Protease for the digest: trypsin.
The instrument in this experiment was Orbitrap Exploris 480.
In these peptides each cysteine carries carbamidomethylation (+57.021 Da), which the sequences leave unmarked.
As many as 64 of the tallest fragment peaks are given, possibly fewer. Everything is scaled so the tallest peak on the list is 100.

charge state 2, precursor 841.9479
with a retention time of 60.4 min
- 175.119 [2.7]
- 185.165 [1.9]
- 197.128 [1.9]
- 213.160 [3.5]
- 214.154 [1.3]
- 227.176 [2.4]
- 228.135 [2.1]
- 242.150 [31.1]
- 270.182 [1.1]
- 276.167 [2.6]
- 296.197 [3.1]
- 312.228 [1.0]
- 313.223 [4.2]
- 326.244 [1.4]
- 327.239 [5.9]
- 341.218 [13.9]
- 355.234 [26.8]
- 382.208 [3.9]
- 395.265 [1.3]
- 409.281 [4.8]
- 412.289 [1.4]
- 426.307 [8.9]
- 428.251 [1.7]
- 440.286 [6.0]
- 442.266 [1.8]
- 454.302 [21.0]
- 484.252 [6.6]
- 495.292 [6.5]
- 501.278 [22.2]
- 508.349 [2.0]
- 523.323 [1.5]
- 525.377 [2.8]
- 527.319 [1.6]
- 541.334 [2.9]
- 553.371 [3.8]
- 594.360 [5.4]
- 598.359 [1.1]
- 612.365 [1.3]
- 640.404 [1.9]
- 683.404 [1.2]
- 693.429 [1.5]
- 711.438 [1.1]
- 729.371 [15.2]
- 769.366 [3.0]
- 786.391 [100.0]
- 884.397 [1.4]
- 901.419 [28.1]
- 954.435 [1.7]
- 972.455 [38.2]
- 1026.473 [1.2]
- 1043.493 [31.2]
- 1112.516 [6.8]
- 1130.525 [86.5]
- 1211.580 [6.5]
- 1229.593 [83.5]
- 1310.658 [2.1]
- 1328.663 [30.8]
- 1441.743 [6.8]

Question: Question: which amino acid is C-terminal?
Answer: Arginine (R).

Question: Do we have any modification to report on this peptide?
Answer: Negative.

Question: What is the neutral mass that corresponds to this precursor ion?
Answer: 1681.881 Da. Working: subtract the proton mass 1.00728 from the m/z, then multiply by 2.

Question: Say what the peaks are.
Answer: 175.119 is y1 | 276.167 is y2 | 501.278 is y4 | 729.371 is y6 | 786.391 is y7 | 901.419 is y8 | 972.455 is y9 | 1043.493 is y10 | 1130.525 is y11 | 1229.593 is y12 | 1328.663 is y13 | 1441.743 is y14 | 242.150 is b3 | 355.234 is b4 | 454.302 is b5 | 553.371 is b6 | 640.404 is b7 | 711.438 is b8 | 484.252 is y4-17 | 769.366 is y7-17 | 884.397 is y8-17 | 1026.473 is y10-17 | 1112.516 is y11-18 | 1211.580 is y12-18 | 1310.658 is y13-18 | 693.429 is b8-18 | 214.154 is a3 | 327.239 is a4 | 426.307 is a5 | 525.377 is a6 | 185.165 is internal LV-28 | 213.160 is internal LV | 227.176 is internal IL | 312.228 is internal LVV | 326.244 is internal ILV

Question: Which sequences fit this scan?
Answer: GAILVVSAADGPMPQTR
Confidence: 99%

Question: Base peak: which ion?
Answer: m/z 786.391, ion y7, the last 7 residues (GPMPQTR), charge 1+.

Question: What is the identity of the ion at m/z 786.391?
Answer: m/z: 786.391 | Ion: y7 | Description: the last 7 residues (GPMPQTR), charge 1+

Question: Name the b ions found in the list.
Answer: b3, b4, b5, b6, b7 and b8.

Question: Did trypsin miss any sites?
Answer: Count: 0.